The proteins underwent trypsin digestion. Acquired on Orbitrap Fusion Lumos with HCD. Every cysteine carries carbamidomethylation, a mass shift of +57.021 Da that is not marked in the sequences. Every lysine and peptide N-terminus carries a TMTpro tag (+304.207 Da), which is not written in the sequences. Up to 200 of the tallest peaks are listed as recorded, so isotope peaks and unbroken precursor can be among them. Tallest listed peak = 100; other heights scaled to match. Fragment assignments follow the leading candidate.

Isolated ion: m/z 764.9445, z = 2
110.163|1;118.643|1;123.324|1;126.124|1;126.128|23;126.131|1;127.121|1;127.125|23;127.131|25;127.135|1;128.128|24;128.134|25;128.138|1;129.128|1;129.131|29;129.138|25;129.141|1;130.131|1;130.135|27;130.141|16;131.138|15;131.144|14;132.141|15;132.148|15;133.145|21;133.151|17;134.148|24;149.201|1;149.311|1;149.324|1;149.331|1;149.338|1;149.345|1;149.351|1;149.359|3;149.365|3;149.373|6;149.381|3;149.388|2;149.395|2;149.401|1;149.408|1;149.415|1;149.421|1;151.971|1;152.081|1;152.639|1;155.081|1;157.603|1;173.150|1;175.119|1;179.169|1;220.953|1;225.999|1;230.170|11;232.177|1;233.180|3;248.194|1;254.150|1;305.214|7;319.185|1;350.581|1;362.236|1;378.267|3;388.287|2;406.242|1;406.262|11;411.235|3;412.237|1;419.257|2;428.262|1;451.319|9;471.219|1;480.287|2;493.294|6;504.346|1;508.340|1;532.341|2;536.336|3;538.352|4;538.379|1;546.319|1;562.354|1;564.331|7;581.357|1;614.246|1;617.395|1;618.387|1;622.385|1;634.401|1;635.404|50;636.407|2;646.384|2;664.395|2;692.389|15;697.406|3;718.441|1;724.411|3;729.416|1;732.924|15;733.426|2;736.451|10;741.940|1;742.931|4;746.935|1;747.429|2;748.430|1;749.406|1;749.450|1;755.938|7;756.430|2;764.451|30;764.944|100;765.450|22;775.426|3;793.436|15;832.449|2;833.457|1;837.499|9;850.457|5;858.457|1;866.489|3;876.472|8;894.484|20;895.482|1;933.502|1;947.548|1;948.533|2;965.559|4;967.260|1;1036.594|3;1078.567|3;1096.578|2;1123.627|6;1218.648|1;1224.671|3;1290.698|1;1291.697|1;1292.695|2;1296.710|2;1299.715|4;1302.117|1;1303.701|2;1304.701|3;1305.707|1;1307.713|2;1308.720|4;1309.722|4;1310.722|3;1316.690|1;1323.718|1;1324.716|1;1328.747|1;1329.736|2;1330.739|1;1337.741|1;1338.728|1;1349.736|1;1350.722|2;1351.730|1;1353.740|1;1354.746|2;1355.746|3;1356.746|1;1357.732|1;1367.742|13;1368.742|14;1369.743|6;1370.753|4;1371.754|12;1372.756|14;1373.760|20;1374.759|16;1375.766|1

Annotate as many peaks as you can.
126.124 = reporter | 126.128 = reporter | 126.131 = reporter | 127.121 = reporter | 127.125 = reporter | 127.131 = reporter | 127.135 = reporter | 128.128 = reporter | 128.134 = reporter | 128.138 = reporter | 129.128 = reporter | 129.131 = reporter | 129.138 = reporter | 129.141 = reporter | 130.131 = reporter | 130.135 = reporter | 130.141 = reporter | 131.138 = reporter | 131.144 = reporter | 132.141 = reporter | 132.148 = reporter | 133.145 = reporter | 133.151 = reporter | 134.148 = reporter | 305.214 = whole tag | 378.267 = a1 | 406.262 = b1 | 419.257 = y5 2+ | 451.319 = y1 | 493.294 = b2 | 536.336 = a3 | 538.352 = y2 | 546.319 = b3-H2O | 564.331 = b3 | 617.395 = y3-H2O | 635.404 = y3 | 636.407 = y3 iso1 | 664.395 = a4 | 692.389 = b4 | 718.441 = y4-H2O | 736.451 = y4 | 755.938 = parent-H2O 2+ | 756.430 = parent-NH3 2+ | 764.944 = parent 2+ | 765.450 = parent 2+ iso1 | 775.426 = b5-H2O | 793.436 = b5 | 837.499 = y5 | 866.489 = a6 | 876.472 = b6-H2O | 894.484 = b6 | 895.482 = b6 iso1 | 947.548 = y6-H2O | 948.533 = y6-NH3 | 965.559 = y6 | 1036.594 = y7 | 1078.567 = b8 | 1123.627 = y8

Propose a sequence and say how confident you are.
TSAQTTPSK
Est. probability: 0.99

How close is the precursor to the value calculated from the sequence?
theoretical_mz=764.9450; error=-0.6 ppm.

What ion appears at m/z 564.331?
The annotation at m/z 564.331 is b3, which stands for the first 3 residues (TSA), charge 1+.

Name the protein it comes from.
Centrosomal protein 43 (CEP43, O95684), residues 165 to 173.

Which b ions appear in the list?
b1, b2, b3, b4, b5, b6 and b8.